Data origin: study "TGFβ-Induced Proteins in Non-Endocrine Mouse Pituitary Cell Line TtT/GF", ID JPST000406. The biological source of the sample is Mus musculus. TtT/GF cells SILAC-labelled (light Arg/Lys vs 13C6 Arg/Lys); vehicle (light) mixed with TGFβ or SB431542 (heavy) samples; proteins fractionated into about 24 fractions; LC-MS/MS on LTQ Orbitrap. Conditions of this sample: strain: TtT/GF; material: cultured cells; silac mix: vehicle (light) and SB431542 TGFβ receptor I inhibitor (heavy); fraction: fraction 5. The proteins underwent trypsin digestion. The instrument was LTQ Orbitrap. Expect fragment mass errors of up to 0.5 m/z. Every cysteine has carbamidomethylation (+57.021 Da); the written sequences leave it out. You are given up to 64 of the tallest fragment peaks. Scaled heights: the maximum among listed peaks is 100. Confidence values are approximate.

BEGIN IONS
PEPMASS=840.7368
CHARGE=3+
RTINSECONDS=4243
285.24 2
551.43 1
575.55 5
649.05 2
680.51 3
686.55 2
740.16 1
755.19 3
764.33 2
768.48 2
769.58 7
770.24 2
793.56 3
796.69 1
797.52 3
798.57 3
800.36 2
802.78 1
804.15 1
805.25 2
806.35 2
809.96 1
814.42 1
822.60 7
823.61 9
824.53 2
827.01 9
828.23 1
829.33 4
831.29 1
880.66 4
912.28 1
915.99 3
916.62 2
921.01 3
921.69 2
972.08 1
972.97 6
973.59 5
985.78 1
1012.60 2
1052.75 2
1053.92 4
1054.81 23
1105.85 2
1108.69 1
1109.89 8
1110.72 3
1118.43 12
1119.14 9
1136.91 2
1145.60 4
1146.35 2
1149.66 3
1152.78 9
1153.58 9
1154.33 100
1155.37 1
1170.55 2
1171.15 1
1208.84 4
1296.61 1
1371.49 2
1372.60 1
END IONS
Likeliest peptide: NVAQYNANHPDFPMQIEQLER[Label:13C(6)], probability 99%
Mods: a heavy SILAC label on R21 | Chemical formula: C103[13C]6H164N32O35S | Intensity explained: 59% | Backbone bonds with an ion: 13 of 20 | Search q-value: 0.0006 | Protein's organism: Mus musculus | Precursor neutral mass: 2519.189 Da | Order taken from the database: N1-V2, P10-F12, E17-R21
Peak labels: 680.51 = y(5) | 793.56 = y(6) | 921.69 = y(7) | 1052.75 = y(8) | 1149.66 = y(9) | 575.55 = y(9)++ | 755.19 = y(12)++ | 823.61 = y(13)++ | 880.66 = y(14)++ | 915.99 = y(15)++ | 972.97 = y(16)++ | 1054.81 = y(17)++ | 1118.43 = y(18)++ | 1154.33 = y(19)++ | 686.55 = b(12)++ | 921.01 = b(16)++ | 1109.89 = y(18)-H2O++ or b(10)